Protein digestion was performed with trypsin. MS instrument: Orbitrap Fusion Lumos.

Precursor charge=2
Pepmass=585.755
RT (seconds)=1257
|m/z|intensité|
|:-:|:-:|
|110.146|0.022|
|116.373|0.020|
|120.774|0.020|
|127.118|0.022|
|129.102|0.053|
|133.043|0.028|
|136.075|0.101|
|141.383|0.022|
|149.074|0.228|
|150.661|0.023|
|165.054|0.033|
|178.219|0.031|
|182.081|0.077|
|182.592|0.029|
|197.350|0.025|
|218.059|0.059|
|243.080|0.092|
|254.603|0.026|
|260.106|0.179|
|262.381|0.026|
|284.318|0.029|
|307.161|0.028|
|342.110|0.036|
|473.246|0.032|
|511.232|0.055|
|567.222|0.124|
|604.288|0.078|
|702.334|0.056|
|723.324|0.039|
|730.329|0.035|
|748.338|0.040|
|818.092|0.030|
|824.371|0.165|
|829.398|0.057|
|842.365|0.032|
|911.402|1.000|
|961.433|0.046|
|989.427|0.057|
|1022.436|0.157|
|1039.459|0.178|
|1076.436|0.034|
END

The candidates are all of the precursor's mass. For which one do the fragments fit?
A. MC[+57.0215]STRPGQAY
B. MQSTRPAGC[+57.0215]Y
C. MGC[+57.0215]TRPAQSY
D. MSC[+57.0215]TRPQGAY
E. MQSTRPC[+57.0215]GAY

B, i.e. MQSTRPAGC[+57.0215]Y.

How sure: confident, 99%
Assignments:
ion	m/z
y8	911.402
b2	260.106
y9	1039.459
y7	824.371
y9-17	1022.436
y5	567.222
imm(Y)	136.075
b2-17	243.080
b5	604.288
y1	182.081
internal GC[+57.0215]	218.059
b9	989.427
b8	829.398
y9-18^2	511.232
a9	961.433
y6	723.324
y2	342.110
internal QSTR	473.246
imm(C(cam))	133.043